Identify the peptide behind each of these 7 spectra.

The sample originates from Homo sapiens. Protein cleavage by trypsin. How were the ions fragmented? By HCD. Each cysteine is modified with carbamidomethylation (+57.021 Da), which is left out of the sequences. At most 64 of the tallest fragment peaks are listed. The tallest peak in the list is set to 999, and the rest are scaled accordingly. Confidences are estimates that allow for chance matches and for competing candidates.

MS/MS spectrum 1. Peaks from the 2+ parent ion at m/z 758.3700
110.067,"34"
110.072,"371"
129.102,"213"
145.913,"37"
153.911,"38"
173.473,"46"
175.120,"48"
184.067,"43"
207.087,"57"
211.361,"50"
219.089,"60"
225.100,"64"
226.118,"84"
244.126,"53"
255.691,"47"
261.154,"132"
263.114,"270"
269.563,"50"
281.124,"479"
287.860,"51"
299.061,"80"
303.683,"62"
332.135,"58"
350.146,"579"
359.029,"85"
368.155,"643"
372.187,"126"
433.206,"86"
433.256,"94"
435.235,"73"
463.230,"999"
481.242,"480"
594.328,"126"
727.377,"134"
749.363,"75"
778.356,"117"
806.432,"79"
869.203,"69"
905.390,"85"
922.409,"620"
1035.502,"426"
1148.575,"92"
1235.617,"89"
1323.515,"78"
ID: (ac)-THSLLGSGTTEENK [0.99]
Peak annotations: H immonium at 110.072; y1-H2O at 129.102; HS-H2O internal at 207.087; HS internal at 225.100; y2-NH3 at 244.126; y2 at 261.154; b2-H2O at 263.114; b2 at 281.124; b3-H2O at 350.146; b3 at 368.155; y3-H2O at 372.187; y8++ at 433.206; b4-H2O at 463.230; b4 at 481.242; b5 at 594.328; p-H2O++ at 749.363; y7 at 778.356; y9-NH3 at 905.390; y9 at 922.409; y10 at 1035.502; y11 at 1148.575; y12 at 1235.617

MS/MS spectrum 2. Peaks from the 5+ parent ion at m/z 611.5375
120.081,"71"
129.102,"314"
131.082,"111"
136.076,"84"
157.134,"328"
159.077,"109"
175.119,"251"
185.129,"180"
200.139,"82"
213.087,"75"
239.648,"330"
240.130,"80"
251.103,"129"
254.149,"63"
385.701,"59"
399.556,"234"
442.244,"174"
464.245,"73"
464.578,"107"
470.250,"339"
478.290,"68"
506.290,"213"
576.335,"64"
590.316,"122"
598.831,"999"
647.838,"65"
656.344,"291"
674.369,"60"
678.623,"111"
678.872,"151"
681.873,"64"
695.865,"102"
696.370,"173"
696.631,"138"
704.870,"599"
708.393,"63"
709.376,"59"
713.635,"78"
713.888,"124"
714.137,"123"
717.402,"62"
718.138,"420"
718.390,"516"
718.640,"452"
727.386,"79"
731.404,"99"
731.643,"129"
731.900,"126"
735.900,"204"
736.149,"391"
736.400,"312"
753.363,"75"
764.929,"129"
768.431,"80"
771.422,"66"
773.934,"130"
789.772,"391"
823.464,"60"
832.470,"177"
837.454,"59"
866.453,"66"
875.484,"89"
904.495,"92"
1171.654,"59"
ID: LASASEKGTVIRVFSVPDGQKLYEFRR [0.99]
Peak annotations: F immonium at 120.081; AS-CO internal at 131.082; Y immonium at 136.076; a2 at 157.134; AS internal at 159.077; y1 at 175.119; b2 at 185.129; PD internal at 213.087; y3++ at 239.648; b3-H2O at 254.149; y5++ at 385.701; y9+++ at 399.556; y6++ at 442.244; b10-NH3++ at 464.245; y11+++ at 470.250; y3 at 478.290; y7++ at 506.290; y9-NH3++ at 590.316; y9++ at 598.831; y10++ at 656.344; y11-H2O++ at 695.865; y11-H2O++ isotope at 696.370; y11++ at 704.870; y5-NH3 at 753.363; b15-H2O++ at 764.929; b15++ at 773.934; y20+++ at 789.772; b16++ at 823.464; y21+++ at 832.470; y6-NH3 at 866.453; y22+++ at 875.484; y23+++ at 904.495

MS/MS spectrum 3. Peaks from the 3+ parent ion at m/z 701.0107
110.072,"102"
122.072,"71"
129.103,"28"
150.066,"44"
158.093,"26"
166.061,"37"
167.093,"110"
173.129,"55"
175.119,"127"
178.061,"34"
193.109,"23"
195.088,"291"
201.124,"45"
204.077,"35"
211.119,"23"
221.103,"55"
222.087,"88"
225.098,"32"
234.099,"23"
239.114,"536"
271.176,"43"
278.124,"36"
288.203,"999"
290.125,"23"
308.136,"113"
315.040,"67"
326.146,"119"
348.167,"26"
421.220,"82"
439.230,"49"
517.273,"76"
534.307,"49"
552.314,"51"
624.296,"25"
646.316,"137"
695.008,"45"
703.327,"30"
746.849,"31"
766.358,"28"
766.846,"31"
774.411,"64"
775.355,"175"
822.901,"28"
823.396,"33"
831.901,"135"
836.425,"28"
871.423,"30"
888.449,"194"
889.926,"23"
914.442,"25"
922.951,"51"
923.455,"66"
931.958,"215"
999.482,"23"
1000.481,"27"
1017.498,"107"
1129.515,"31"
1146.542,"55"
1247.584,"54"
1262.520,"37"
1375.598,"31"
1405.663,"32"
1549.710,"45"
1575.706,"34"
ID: THSLLGSGTTEENKENDLR [0.99]
Peak annotations: H immonium at 110.072; y1-NH3 at 158.093; SL-CO internal at 173.129; y1 at 175.119; SL internal at 201.124; a2 at 211.119; b2-H2O at 221.103; HS internal at 225.098; b2 at 239.114; y2-NH3 at 271.176; y2 at 288.203; b3-H2O at 308.136; b3 at 326.146; b4-H2O at 421.220; b4 at 439.230; y4 at 517.273; b5-H2O at 534.307; b5 at 552.314; y10++ at 624.296; y5 at 646.316; p-H2O+++ at 695.008; y12++ at 703.327; y13++ at 746.849; y14-H2O++ at 766.358; y14-NH3++ at 766.846; y6 at 774.411; y14++ at 775.355; y15-H2O++ at 822.901; y15-H2O++ isotope at 823.396; y15++ at 831.901; b9-H2O at 836.425; y7-NH3 at 871.423; y7 at 888.449; y17-H2O++ at 922.951; y17-H2O++ isotope at 923.455; y17++ at 931.958; y8-H2O at 999.482; y18++ at 1000.481; y8 at 1017.498; y9-NH3 at 1129.515; y9 at 1146.542; y10 at 1247.584; y12 at 1405.663; y14 at 1549.710

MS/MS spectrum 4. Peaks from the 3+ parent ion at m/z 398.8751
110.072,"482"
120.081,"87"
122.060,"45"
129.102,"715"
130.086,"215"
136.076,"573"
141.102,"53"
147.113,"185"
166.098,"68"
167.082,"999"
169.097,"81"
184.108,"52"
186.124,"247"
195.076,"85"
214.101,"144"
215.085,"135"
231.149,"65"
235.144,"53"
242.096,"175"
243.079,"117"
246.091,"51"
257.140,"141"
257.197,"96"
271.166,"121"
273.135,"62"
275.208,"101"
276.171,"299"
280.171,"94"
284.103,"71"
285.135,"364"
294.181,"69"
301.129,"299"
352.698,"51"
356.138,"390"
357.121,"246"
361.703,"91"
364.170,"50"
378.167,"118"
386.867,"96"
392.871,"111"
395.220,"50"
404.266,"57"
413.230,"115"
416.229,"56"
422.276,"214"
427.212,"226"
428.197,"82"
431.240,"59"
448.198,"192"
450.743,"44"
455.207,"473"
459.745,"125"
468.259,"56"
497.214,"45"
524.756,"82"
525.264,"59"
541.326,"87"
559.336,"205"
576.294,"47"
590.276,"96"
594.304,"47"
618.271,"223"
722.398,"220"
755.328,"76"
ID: QMNVYHFKK [0.99]
Peak annotations: H immonium at 110.072; F immonium at 120.081; y1-H2O at 129.102; y1-NH3 at 130.086; Y immonium at 136.076; y1 at 147.113; b2-H2O at 242.096; b2-NH3 at 243.079; MN internal at 246.091; HF-CO internal at 257.140; y2-H2O at 257.197; YH-CO internal at 273.135; y2 at 275.208; FK internal at 276.171; y4++ at 280.171; HF internal at 285.135; YH internal at 301.129; b3-H2O at 356.138; b3-NH3 at 357.121; y5++ at 361.703; b6-H2O++ at 378.167; p-H2O+++ at 392.871; y3-H2O at 404.266; HFK internal at 413.230; y3 at 422.276; YHF internal at 448.198; b4-H2O at 455.207; y7-NH3++ at 459.745; y7++ at 468.259; b8++ at 524.756; y8-NH3++ at 525.264; y4-H2O at 541.326; y4 at 559.336; YHFK internal at 576.294; b5-H2O at 618.271; y5 at 722.398; b6-H2O at 755.328

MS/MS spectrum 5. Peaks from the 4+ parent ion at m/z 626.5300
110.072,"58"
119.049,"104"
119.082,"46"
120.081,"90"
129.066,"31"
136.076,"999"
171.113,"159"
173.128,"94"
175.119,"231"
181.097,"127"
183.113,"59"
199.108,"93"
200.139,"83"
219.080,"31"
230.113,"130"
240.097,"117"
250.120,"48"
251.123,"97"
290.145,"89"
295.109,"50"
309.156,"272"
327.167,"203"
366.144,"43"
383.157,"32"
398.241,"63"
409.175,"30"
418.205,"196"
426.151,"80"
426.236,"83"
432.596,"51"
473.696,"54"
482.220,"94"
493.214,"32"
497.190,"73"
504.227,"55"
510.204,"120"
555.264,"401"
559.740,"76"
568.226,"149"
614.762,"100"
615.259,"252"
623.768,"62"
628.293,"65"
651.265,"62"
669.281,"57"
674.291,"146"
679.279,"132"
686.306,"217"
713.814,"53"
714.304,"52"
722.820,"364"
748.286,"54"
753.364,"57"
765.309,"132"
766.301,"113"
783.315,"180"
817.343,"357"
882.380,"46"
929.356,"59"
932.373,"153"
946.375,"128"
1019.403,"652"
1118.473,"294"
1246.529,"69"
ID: M(ox)FMAATNYLPTQVSDMMHQDR [0.95]
Peak annotations: H immonium at 110.072; F immonium at 120.081; Y immonium at 136.076; PT-CO internal at 171.113; y1 at 175.119; PT-H2O internal at 181.097; PT internal at 199.108; TQ internal at 230.113; y2 at 290.145; b2 at 295.109; PTQ-H2O internal at 309.156; PTQ internal at 327.167; y6++ at 409.175; y3 at 418.205; b3 at 426.151; PTQV internal at 426.236; y12+++ at 482.220; b4 at 497.190; b5-CH4SO at 504.227; y8++ at 510.204; y4 at 555.264; y9++ at 559.740; b5 at 568.226; y10-H2O++ at 614.762; y10-NH3++ at 615.259; y10++ at 623.768; PTQVSD internal at 628.293; b6-H2O at 651.265; b6 at 669.281; y11++ at 674.291; y5 at 686.306; y12-H2O++ at 713.814; y12-NH3++ at 714.304; y12++ at 722.820; b7-H2O at 765.309; b7 at 783.315; y6 at 817.343; b8-CH4SO at 882.380; b8-NH3 at 929.356; y7 at 932.373; b8 at 946.375; y8 at 1019.403; y9 at 1118.473; y10 at 1246.529

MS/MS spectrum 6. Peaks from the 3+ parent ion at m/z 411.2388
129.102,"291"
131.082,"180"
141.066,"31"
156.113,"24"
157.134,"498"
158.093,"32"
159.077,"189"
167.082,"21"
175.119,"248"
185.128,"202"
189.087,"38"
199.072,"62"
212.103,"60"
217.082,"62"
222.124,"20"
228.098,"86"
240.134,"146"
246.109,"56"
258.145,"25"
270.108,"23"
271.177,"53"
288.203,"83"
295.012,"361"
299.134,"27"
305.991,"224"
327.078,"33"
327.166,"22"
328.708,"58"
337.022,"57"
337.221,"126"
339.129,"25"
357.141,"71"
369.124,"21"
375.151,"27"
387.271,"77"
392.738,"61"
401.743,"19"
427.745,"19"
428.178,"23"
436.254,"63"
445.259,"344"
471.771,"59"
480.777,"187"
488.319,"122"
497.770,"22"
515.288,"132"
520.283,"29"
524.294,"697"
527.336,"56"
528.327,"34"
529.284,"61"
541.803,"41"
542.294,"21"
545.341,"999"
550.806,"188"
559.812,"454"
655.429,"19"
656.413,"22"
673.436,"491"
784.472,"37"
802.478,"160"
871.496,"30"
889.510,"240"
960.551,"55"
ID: LASASEKGTVIR [0.99]
Peak annotations: AS-CO internal at 131.082; AS-H2O internal at 141.066; a2 at 157.134; y1-NH3 at 158.093; AS internal at 159.077; y1 at 175.119; b2 at 185.128; SE-CO internal at 189.087; SE-H2O internal at 199.072; SE internal at 217.082; SAS-H2O internal at 228.098; EK-H2O internal at 240.134; SAS internal at 246.109; EK internal at 258.145; y2-NH3 at 271.177; y2 at 288.203; y6-NH3++ at 328.708; y6++ at 337.221; SASE internal at 375.151; y3 at 387.271; y7-H2O++ at 392.738; y7++ at 401.743; y8-H2O++ at 436.254; y8++ at 445.259; y9-H2O++ at 471.771; y9++ at 480.777; y4 at 488.319; y10-H2O++ at 515.288; y10++ at 524.294; y5 at 545.341; y11-H2O++ at 550.806; y11++ at 559.812; y6-H2O at 655.429; y6-NH3 at 656.413; y6 at 673.436; y7-H2O at 784.472; y7 at 802.478; y8-H2O at 871.496; y8 at 889.510; y9 at 960.551

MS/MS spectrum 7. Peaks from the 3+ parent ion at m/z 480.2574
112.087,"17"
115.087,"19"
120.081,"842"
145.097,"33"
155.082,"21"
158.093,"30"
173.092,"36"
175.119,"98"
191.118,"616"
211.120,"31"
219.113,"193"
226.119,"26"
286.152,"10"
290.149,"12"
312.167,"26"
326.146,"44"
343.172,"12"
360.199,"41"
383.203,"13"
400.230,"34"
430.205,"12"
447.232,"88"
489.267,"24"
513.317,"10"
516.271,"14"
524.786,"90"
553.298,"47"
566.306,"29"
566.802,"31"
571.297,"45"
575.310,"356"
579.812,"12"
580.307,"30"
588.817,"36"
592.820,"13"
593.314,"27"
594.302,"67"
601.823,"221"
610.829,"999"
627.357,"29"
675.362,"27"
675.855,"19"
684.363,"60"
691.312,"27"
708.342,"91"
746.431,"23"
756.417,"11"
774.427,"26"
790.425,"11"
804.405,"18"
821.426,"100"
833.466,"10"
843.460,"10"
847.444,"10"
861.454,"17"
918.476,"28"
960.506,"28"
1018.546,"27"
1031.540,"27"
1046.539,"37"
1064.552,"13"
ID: AFATARLNFSGQR [0.99]
Peak annotations: R-NH3 immonium at 112.087; F immonium at 120.081; AT-CO internal at 145.097; AT-H2O internal at 155.082; y1-NH3 at 158.093; AT internal at 173.092; y1 at 175.119; a2 at 191.118; b2 at 219.113; y2-NH3 at 286.152; b3 at 290.149; y3-NH3 at 343.172; y3 at 360.199; ATAR internal at 400.230; y4-NH3 at 430.205; y4 at 447.232; y8++ at 489.267; y9-NH3++ at 516.271; y9++ at 524.786; y10-H2O++ at 566.306; y10-NH3++ at 566.802; y10++ at 575.310; y5 at 594.302; y11-H2O++ at 601.823; y11++ at 610.829; y12-H2O++ at 675.362; y12-NH3++ at 675.855; y12++ at 684.363; y6-NH3 at 691.312; y6 at 708.342; y7-NH3 at 804.405; y7 at 821.426; y8-NH3 at 960.506; y9-NH3 at 1031.540